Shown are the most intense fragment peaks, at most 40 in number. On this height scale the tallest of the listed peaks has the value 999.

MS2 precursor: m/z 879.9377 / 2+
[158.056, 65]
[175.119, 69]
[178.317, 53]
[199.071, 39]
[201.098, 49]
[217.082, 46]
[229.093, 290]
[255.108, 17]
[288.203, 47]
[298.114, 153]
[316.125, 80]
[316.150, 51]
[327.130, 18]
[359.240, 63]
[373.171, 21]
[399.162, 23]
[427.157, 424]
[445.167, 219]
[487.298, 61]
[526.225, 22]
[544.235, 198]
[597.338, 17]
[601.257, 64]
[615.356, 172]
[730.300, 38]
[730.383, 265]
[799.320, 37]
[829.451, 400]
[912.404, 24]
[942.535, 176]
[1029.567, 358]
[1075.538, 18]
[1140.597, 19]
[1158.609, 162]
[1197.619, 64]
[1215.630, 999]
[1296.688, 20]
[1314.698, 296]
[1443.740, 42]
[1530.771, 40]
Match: [Carbamyl]-GGASEVGESIVDQQALR - fairly high
Precursor mass error: +3.7 ppm; Backbone bonds with an ion: 15 of 16; Precursor neutral mass: 1757.861 Da; Order not fixed by the main ion series: G1-G2
Fragment annotation: b2+ at 158.056, y1+ at 175.119, internal SE-H2O at 199.071, a3+ at 201.098, internal SE at 217.082, b3+ at 229.093, y2+ at 288.203, b4-H2O+ at 298.114, b4+ at 316.125, internal SEV at 316.150, y3+ at 359.240, internal SEVG at 373.171, b5-H2O+ at 427.157, b5+ at 445.167, y4+ at 487.298, b6-H2O+ at 526.225, b6+ at 544.235, b7+ at 601.257, y5+ at 615.356, b8+ at 730.300, y6+ at 730.383, b9-H2O+ at 799.320, y7+ at 829.451, b10-H2O+ at 912.404, y8+ at 942.535, y9+ at 1029.567, y10-H2O+ at 1140.597, y10+ at 1158.609, y11-H2O+ at 1197.619, y11+ at 1215.630, y12-H2O+ at 1296.688, y12+ at 1314.698, y13+ at 1443.740, y14+ at 1530.771

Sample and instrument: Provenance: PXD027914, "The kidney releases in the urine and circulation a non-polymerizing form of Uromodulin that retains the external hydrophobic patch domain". Recorded for this sample: organism: Homo sapiens; method: Orbitrap Fusion Lumos, trypsin digest, EThcD. Protein digestion was performed with trypsin. Peptide fragmentation: HCD.